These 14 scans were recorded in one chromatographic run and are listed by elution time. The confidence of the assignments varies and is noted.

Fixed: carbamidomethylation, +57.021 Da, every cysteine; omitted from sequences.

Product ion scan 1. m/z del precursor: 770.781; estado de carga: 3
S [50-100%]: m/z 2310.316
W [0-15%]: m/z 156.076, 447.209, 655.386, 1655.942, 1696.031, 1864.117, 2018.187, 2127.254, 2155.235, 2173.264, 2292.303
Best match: KIRAADKRSKALKASAPAPGHH
Match confidence: 0.60
Runners-up: n/a
Ion assignments: 156.076 y(1) | 447.209 y(4) | 655.386 b(6) | 1655.942 y(16) | 1696.031 b(16) | 1864.117 b(18) | 2018.187 b(20) | 2127.254 a(21) | 2155.235 b(21) | 2310.316 prec

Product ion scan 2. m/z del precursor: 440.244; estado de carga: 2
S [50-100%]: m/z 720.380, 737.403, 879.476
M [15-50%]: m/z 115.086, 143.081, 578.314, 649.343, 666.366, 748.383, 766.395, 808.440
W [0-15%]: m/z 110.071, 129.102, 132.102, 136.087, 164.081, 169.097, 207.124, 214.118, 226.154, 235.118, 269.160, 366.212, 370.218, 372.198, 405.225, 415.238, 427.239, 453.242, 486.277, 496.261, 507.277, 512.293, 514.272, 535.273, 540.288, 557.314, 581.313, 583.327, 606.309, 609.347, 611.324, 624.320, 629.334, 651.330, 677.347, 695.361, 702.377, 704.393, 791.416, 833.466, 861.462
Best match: AAAGRSPHL
Match confidence: 0.99
Runners-up: n/a
Matched intensity: 78% | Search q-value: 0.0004 | From protein: Cation-independent mannose-6-phosphate receptor (IGF2R, P11717)
Ion assignments: 110.071 imm H | 115.086 a(2) | 132.102 y(1) | 143.081 b(2) | 207.124 int. PH-CO | 214.118 b(3) | 235.118 int. PH | 269.160 y(2) | 366.212 y(3) | 372.198 int. AGRS | 427.239 b(5) | 453.242 y(4) | 486.277 a(6) | 496.261 b(6)-H2O | 514.272 b(6) | 583.327 a(7) | 609.347 y(5) | 611.324 b(7) | 649.343 y(6)-NH3 | 666.366 y(6) | 720.380 y(7)-NH3 | 737.403 y(7) | 748.383 b(8) | 791.416 y(8)-NH3 | 808.440 y(8) | 879.476 prec

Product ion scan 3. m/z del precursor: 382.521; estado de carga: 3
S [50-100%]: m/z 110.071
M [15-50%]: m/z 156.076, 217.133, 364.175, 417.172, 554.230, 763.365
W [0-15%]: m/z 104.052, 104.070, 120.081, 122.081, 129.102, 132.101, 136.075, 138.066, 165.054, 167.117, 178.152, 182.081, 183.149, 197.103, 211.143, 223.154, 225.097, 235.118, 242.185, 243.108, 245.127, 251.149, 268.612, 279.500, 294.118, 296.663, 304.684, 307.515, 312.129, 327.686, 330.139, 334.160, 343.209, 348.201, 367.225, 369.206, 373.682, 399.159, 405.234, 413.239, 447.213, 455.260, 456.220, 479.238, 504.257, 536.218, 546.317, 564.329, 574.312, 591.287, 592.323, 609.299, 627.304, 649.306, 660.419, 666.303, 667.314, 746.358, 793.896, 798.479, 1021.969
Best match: HPFPLHSSSH
Match confidence: 0.99
Runners-up: n/a
Matched intensity: 75% | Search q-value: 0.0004 | From protein: Probable JmjC domain-containing histone demethylation protein 2C (JMJD1C, Q15652)
Ion assignments: 110.071 imm H | 120.081 imm F | 138.066 y(1)-H2O | 156.076 y(1) | 183.149 int. PL-CO | 211.143 int. PL | 217.133 int. PF-CO | 223.154 int. LH-CO | 225.097 y(2)-H2O | 235.118 b(2) | 243.108 y(2) | 245.127 int. PF | 251.149 int. LH | 268.612 y(5)-H2O++ | 296.663 b(5)++ | 312.129 y(3)-H2O | 330.139 y(3) | 334.160 y(6)++ | 348.201 int. PLH | 364.175 b(3)-H2O | 373.682 y(7)-H2O++ | 399.159 y(4)-H2O | 417.172 y(4) | 447.213 y(8)-H2O++ | 455.260 int. PFPL | 456.220 y(8)++ | 479.238 b(4) | 536.218 y(5)-H2O | 554.230 y(5) | 564.329 a(5) | 574.312 b(5)-H2O | 592.323 b(5) | 609.299 int. PLHSSS | 649.306 y(6)-H2O | 667.314 y(6) | 746.358 y(7)-H2O

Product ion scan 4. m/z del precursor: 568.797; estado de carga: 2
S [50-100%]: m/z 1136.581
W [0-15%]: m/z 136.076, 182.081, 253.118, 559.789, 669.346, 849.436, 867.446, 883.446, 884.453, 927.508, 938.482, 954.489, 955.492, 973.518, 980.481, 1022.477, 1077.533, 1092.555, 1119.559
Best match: RPREFPTAY
Match confidence: 0.90
Runners-up: n/a
Matched intensity: 78% | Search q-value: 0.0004
Ion assignments: 136.076 imm Y | 182.081 y(1) | 253.118 y(2) | 559.789 prec-H2O++ | 669.346 b(5)-NH3 | 867.446 b(7)-NH3 | 938.482 b(8)-NH3 | 980.481 y(8) | 1136.581 prec

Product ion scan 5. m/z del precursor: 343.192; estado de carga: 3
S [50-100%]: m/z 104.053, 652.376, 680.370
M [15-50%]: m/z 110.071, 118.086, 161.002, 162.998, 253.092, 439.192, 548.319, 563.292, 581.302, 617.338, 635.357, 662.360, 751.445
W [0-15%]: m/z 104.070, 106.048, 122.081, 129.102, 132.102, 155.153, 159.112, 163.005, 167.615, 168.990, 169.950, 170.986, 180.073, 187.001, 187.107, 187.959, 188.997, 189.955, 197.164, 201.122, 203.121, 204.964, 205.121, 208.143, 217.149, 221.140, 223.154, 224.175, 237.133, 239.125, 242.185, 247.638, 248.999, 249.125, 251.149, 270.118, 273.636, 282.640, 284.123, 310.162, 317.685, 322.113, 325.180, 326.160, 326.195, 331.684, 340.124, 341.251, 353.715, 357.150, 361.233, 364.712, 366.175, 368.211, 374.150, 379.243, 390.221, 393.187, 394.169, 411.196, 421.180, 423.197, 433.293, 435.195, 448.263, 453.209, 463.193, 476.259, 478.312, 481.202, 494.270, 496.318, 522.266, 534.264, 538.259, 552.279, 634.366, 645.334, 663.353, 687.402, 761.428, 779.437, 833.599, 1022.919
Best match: KLHDSVVMV
Match confidence: 0.99
Runners-up: n/a
Matched intensity: 62% | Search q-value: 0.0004 | From protein: Adipose-secreted signaling protein (ADISSP, Q9GZN8)
Ion assignments: 104.053 imm M | 110.071 imm H | 118.086 y(1) | 159.112 int. SV-CO | 187.107 int. SV | 223.154 int. LH-CO | 224.175 b(2)-H2O | 239.125 b(4)-NH3++ | 242.185 b(2) | 247.638 b(4)++ | 249.125 y(2) | 251.149 int. LH | 253.092 int. HD | 282.640 b(5)-NH3++ | 322.113 int. HDS-H2O | 331.684 b(6)-H2O++ | 340.124 int. HDS | 361.233 b(3)-H2O | 366.175 int. LHD | 379.243 b(3) | 390.221 b(7)++ | 439.192 int. HDSV | 453.209 int. LHDS | 476.259 b(4)-H2O | 494.270 b(4) | 563.292 b(5)-H2O | 581.302 b(5) | 652.376 a(6) | 662.360 b(6)-H2O | 680.370 b(6) | 751.445 a(7) | 761.428 b(7)-H2O | 779.437 b(7)

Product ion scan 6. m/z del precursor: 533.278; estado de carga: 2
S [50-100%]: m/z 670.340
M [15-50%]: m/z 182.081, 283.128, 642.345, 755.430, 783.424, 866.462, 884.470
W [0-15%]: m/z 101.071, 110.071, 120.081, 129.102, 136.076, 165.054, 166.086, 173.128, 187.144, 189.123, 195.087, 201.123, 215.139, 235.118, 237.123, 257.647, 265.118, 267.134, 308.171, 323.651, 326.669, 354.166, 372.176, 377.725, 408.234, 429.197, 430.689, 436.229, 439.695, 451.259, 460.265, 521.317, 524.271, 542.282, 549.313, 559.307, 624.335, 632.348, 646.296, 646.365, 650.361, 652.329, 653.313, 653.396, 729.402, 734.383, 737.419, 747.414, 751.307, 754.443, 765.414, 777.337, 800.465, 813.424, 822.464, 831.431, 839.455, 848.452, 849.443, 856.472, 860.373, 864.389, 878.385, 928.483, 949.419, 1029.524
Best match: HPHGLQITY
Match confidence: 0.99
Runners-up: n/a
Matched intensity: 74% | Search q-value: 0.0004 | From protein: Arf-GAP with dual PH domain-containing protein 2 (ADAP2, Q9NPF8)
Ion assignments: 101.071 imm Q | 110.071 imm H | 136.076 imm Y | 182.081 y(1) | 187.144 int. IT-CO | 195.087 int. HG | 215.139 int. IT | 235.118 b(2) | 265.118 y(2)-H2O | 283.128 y(2) | 308.171 int. HGL | 326.669 b(6)-H2O++ | 354.166 b(3)-H2O | 372.176 b(3) | 429.197 b(4) | 436.229 int. HGLQ | 524.271 y(4) | 542.282 b(5) | 642.345 a(6) | 646.365 int. PHGLQI | 652.329 b(6)-H2O | 653.313 b(6)-NH3 | 670.340 b(6) | 755.430 a(7) | 765.414 b(7)-H2O | 783.424 b(7) | 813.424 y(7)-H2O | 831.431 y(7) | 856.472 a(8) | 866.462 b(8)-H2O | 884.470 b(8) | 928.483 y(8)

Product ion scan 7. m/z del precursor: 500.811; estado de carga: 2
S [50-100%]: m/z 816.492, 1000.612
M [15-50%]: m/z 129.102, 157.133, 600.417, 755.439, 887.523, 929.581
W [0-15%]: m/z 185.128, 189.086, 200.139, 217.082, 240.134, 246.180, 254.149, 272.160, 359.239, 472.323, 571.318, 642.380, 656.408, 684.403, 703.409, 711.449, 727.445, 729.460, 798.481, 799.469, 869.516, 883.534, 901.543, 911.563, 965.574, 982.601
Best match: ALSEKLARL
Match confidence: 0.99
Runners-up: n/a
Matched intensity: 75% | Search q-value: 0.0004 | From protein: HAUS augmin-like complex subunit 1 (HAUS1, Q96CS2)
Ion assignments: 157.133 a(2) | 185.128 b(2) | 189.086 int. SE-CO | 217.082 int. SE | 254.149 b(3)-H2O | 272.160 b(3) | 359.239 y(3) | 472.323 y(4) | 600.417 y(5) | 642.380 b(6) | 711.449 y(6)-H2O | 729.460 y(6) | 798.481 y(7)-H2O | 799.469 y(7)-NH3 | 816.492 y(7) | 869.516 b(8) | 911.563 y(8)-H2O | 929.581 y(8) | 1000.612 prec

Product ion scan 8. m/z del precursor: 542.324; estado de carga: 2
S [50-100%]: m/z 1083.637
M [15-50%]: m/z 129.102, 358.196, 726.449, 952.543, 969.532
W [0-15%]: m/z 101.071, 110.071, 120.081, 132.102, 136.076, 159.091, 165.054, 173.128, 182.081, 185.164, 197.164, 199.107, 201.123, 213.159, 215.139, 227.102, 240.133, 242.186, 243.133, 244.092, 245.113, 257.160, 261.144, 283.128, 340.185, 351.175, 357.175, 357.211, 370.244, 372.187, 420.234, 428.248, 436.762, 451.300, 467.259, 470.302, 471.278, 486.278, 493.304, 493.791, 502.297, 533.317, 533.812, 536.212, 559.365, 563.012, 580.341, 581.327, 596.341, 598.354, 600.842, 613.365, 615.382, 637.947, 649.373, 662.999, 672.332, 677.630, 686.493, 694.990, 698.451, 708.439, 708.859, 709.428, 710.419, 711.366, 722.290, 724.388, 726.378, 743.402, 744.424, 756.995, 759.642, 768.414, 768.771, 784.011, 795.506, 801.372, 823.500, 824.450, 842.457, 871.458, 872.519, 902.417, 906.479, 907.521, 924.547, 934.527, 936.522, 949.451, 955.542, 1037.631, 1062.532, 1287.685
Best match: KLDQKLPEL
Match confidence: 0.98
Runners-up: n/a
Matched intensity: 52% | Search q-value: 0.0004 | From protein: 1-aminocyclopropane-1-carboxylate synthase-like protein 1 (ACCS, Q96QU6)
Ion assignments: 101.071 imm Q | 132.102 y(1) | 242.186 b(2) | 243.133 y(2)-H2O | 261.144 y(2) | 340.185 b(3)-NH3 | 357.175 int. LDQ | 357.211 b(3) | 358.196 y(3) | 370.244 int. QKL | 372.187 int. DQK | 467.259 b(4)-H2O | 471.278 y(4) | 533.317 prec-H2O++ | 533.812 prec-NH3++ | 596.341 b(5)-NH3 | 613.365 b(5) | 698.451 a(6) | 708.439 b(6)-H2O | 709.428 b(6)-NH3 | 726.449 b(6) | 795.506 a(7) | 823.500 b(7) | 824.450 y(7)-H2O | 842.457 y(7) | 924.547 a(8) | 934.527 b(8)-H2O | 952.543 b(8) | 955.542 y(8) | 1083.637 prec
Apparently also in the isolation window: VLKEIVERV [z=2] - 213.159 b(2) | 502.297 y(4) | 615.382 y(5) | 744.424 y(6) | 872.519 y(7)

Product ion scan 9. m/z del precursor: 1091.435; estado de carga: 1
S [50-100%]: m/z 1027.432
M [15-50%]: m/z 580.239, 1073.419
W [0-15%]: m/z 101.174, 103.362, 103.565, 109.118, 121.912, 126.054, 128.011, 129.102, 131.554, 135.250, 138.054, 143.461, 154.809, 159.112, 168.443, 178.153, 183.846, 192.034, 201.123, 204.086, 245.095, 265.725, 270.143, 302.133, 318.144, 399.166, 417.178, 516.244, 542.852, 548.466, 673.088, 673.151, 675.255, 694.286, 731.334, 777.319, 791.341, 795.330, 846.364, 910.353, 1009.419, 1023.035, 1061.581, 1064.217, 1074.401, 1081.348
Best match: M[Oxidation]PTAYNTDY
Match confidence: 0.99
Runners-up: n/a
Matched intensity: 64% | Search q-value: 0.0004
Ion assignments: 245.095 b(2) | 270.143 int. PTA | 318.144 a(3) | 399.166 b(4)-H2O | 417.178 b(4) | 516.244 b(5)-CH4SO | 580.239 b(5) | 675.255 y(5) | 694.286 b(6) | 731.334 b(7)-CH4SO | 777.319 b(7)-H2O | 795.330 b(7) | 846.364 b(8)-CH4SO | 910.353 b(8) | 1027.432 prec-CH4SO | 1073.419 prec-H2O | 1074.401 prec-NH3

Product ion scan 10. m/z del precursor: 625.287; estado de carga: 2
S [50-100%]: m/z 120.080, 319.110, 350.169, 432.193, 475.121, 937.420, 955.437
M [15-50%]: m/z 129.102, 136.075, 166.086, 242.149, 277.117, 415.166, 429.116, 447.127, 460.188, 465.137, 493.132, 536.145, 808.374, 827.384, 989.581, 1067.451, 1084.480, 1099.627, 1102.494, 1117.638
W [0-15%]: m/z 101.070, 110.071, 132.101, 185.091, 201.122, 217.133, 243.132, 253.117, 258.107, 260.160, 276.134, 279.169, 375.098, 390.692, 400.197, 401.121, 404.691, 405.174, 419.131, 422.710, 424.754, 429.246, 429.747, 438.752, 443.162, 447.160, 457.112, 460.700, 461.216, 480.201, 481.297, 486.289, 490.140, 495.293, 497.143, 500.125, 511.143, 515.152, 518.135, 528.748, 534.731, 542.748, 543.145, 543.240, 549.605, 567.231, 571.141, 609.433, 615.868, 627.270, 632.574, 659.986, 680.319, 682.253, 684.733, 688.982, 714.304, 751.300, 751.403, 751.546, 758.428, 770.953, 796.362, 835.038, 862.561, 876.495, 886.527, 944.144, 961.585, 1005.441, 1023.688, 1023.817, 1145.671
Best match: FPMNHSLQEF
Match confidence: 0.99
Runners-up: n/a
Matched intensity: 27% | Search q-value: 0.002 | From protein: Phosphatidylinositol 3,4,5-trisphosphate-dependent Rac exchanger 1 protein (PREX1, Q8TCU6)
Ion assignments: 101.070 imm Q | 110.071 imm H | 120.080 imm F | 166.086 y(1) | 217.133 a(2) | 277.117 y(2)-H2O | 405.174 y(3)-H2O | 480.201 int. PMNH | 542.748 b(9)++ | 543.240 y(9)-NH3++ | 567.231 int. PMNHS | 627.270 b(5) | 680.319 int. PMNHSL | 714.304 b(6) | 827.384 b(7) | 937.420 b(8)-H2O | 955.437 b(8) | 1005.441 y(8) | 1067.451 b(9)-NH3 | 1084.480 b(9) | 1102.494 y(9)

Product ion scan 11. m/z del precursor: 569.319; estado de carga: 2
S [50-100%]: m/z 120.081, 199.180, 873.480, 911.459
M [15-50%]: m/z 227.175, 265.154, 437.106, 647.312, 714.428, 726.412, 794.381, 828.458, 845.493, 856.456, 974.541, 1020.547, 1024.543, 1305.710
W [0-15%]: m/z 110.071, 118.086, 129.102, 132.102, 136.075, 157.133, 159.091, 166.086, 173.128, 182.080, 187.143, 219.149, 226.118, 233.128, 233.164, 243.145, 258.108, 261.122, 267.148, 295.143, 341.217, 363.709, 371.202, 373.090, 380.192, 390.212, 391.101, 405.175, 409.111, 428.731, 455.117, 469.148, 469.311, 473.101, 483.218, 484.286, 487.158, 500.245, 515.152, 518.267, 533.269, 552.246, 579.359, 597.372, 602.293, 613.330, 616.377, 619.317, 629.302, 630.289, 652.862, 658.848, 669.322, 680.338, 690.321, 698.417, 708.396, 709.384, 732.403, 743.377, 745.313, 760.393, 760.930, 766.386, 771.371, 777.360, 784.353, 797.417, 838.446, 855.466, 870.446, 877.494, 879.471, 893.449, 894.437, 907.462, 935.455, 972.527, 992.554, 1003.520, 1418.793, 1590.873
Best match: ILNKQEFFV
Match confidence: 0.99
Runners-up: n/a
Matched intensity: 60% | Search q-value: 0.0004 | From protein: Epidermal growth factor receptor substrate 15 (EPS15, P42566)
Ion assignments: 118.086 y(1) | 120.081 imm F | 199.180 a(2) | 227.175 b(2) | 243.145 int. NK | 258.108 int. QE | 265.154 y(2) | 267.148 int. FF-CO | 295.143 int. FF | 341.217 b(3) | 363.709 b(6)++ | 371.202 int. NKQ | 405.175 int. QEF | 428.731 b(7)-NH3++ | 469.311 b(4) | 484.286 int. LNKQ | 500.245 int. NKQE | 533.269 int. KQEF | 552.246 int. QEFF | 579.359 b(5)-H2O | 597.372 b(5) | 669.322 y(5) | 698.417 a(6) | 708.396 b(6)-H2O | 709.384 b(6)-NH3 | 726.412 b(6) | 797.417 y(6) | 855.466 b(7)-H2O | 856.456 b(7)-NH3 | 873.480 b(7) | 893.449 y(7)-H2O | 894.437 y(7)-NH3 | 911.459 y(7) | 992.554 a(8) | 1003.520 b(8)-NH3 | 1020.547 b(8) | 1024.543 y(8)

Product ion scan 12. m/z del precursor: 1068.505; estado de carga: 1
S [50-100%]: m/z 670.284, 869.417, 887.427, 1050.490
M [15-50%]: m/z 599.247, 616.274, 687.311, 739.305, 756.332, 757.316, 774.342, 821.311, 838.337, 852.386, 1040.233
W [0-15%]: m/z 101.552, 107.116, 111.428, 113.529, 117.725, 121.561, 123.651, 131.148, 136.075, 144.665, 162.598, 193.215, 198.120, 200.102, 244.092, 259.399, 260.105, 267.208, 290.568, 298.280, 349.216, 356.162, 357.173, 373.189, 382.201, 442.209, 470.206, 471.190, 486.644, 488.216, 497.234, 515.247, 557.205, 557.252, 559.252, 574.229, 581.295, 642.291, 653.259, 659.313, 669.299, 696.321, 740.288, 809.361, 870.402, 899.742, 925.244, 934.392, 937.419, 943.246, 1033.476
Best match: QMIDQASLY
Match confidence: 0.99
Runners-up: n/a
Matched intensity: 64% | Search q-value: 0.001 | From protein: NF-kappa-B inhibitor zeta (NFKBIZ, Q9BYH8)
Ion assignments: 136.075 imm Y | 200.102 int. QA | 244.092 int. DQ | 260.105 b(2) | 357.173 int. IDQ | 373.189 b(3) | 382.201 y(3) | 470.206 b(4)-H2O | 471.190 b(4)-NH3 | 488.216 b(4) | 581.295 y(5) | 599.247 b(5)-NH3 | 616.274 b(5) | 659.313 a(6) | 669.299 b(6)-H2O | 670.284 b(6)-NH3 | 687.311 b(6) | 696.321 y(6) | 756.332 b(7)-H2O | 757.316 b(7)-NH3 | 774.342 b(7) | 869.417 b(8)-H2O | 870.402 b(8)-NH3 | 887.427 b(8) | 1050.490 prec-H2O

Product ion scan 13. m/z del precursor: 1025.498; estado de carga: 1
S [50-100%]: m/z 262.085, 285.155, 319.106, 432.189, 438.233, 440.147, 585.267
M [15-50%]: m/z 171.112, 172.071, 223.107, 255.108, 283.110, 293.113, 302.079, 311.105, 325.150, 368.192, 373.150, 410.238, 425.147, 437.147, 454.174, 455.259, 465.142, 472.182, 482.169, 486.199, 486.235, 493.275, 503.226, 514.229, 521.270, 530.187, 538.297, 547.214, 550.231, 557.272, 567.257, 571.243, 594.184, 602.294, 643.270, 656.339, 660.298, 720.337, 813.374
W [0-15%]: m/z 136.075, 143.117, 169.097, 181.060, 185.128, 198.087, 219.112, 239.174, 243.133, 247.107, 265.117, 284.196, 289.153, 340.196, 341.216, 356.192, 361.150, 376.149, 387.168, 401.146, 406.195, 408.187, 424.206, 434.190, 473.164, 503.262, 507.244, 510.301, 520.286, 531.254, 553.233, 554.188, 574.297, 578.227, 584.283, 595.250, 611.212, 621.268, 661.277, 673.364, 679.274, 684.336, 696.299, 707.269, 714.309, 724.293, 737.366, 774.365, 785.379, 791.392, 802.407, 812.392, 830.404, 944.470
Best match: VALGNM[Oxidation]YEL
Match confidence: 0.99
Runners-up: n/a
Matched intensity: 21% | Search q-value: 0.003 | From protein: Poly [ADP-ribose] polymerase 1 (PARP1, P09874)
Ion assignments: 136.075 imm Y | 143.117 a(2) | 171.112 b(2) | 243.133 y(2)-H2O | 284.196 b(3) | 341.216 b(4) | 406.195 y(3)-H2O | 424.206 y(3) | 438.233 b(5)-NH3 | 455.259 b(5) | 507.244 y(4)-CH4SO | 538.297 b(6)-CH4SO | 553.233 y(4)-H2O | 571.243 y(4) | 574.297 a(6) | 584.283 b(6)-H2O | 585.267 b(6)-NH3 | 602.294 b(6) | 724.293 y(6)-H2O | 791.392 y(7)-CH4SO | 830.404 b(8)-CH4SO

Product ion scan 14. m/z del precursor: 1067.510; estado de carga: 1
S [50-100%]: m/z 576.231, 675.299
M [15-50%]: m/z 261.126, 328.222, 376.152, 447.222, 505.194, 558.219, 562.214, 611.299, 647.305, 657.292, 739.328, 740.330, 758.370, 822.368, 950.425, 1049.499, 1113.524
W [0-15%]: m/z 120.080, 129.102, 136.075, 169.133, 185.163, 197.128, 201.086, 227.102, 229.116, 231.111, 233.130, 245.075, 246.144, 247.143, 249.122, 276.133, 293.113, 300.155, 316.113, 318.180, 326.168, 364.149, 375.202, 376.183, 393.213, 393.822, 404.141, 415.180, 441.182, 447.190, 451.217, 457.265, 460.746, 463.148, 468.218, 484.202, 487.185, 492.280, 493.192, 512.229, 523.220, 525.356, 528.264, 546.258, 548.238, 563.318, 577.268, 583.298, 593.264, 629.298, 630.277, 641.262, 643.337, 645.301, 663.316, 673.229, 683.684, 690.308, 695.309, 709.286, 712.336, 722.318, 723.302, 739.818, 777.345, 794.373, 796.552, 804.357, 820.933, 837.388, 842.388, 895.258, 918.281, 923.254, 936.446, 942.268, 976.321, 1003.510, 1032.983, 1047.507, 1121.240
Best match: M[Oxidation]LDEAVFQV
Match confidence: 0.99
Runners-up: n/a
Matched intensity: 55% | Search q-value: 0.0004 | From protein: Neuron navigator 1 (NAV1, Q8NEY1)
Ion assignments: 120.080 imm F | 197.128 b(2)-CH4SO | 233.130 a(2) | 246.144 y(2) | 261.126 b(2) | 300.155 int. EAV | 316.113 int. DEA | 318.180 int. AVF | 375.202 y(3)-H2O | 376.152 b(3) | 393.213 y(3) | 415.180 int. DEAV | 447.222 int. EAVF | 487.185 b(4)-H2O | 492.280 y(4) | 505.194 b(4) | 512.229 b(5)-CH4SO | 548.238 a(5) | 558.219 b(5)-H2O | 563.318 y(5) | 576.231 b(5) | 611.299 b(6)-CH4SO | 647.305 a(6) | 657.292 b(6)-H2O | 675.299 b(6) | 758.370 b(7)-CH4SO | 794.373 a(7) | 804.357 b(7)-H2O | 822.368 b(7) | 950.425 b(8) | 1003.510 prec-CH4SO | 1049.499 prec-H2O

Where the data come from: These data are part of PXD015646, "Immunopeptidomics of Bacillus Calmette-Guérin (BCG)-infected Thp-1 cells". The study looks for mycobacterial peptides presented by HLA molecules on THP-1 macrophages infected with BCG, to find new tuberculosis vaccine antigens. HLA class I (W6/32) peptides were eluted from infected cells under several conditions (live or heat-killed BCG, with or without IFN-gamma plus anti-IL10, harvested at 1 or 7 days). Each sample was split into two HPLC fraction pools. The sample: organism: Homo sapiens infected with Mycobacterium bovis BCG; strain: THP-1; material: macrophage-like cells (PMA-differentiated); treatment: infection with BCG-GFP; extract: HLA class I-bound peptides (W6/32 immunoprecipitation); fraction: pooled odd HPLC fractions. The peptides were not produced by a protease digestion step. For these measurements the instrument was Orbitrap Fusion Lumos.